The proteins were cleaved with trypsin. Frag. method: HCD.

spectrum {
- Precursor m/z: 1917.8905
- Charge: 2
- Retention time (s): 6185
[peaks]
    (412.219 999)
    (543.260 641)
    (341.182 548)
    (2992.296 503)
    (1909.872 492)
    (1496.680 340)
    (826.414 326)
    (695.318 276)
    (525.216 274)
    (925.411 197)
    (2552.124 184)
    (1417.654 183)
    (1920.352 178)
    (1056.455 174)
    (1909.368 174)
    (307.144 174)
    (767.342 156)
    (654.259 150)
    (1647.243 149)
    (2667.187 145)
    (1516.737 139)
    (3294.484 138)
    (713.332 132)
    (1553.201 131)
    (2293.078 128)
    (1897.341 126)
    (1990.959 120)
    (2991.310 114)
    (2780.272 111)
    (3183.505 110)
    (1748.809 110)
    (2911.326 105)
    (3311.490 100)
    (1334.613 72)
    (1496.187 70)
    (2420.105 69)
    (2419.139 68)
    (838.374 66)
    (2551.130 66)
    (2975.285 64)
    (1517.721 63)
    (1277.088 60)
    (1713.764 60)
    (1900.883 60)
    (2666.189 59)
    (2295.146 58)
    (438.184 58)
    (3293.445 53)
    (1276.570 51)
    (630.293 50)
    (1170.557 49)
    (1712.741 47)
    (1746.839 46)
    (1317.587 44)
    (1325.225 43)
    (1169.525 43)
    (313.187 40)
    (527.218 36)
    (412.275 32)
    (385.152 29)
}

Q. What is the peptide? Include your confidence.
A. [Acetyl]-AQVAMSTLPVEDEESSESRMVVTFLMSALESMC[Carbamidomethyl]K
Estimated confidence: very high, 99%

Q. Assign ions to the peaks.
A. 307.144 = y2; 313.187 = a3; 341.182 = b3; 412.219 = b4; 438.184 = y3; 525.216 = y4; 543.260 = b5; 630.293 = b6; 654.259 = y5; 713.332 = b7-H2O; 767.342 = y6; 826.414 = b8-H2O; 838.374 = y7; 925.411 = y8; 1056.455 = y9; 1169.525 = y10; 1417.654 = y12; 1496.187 = y26++; 1516.737 = y13; 1746.839 = y15; 1909.368 = p-NH3++; 1909.872 = p-NH3++ M+1; 2293.078 = y20; 2551.130 = y22; 2552.124 = y22 M+1; 2991.310 = y26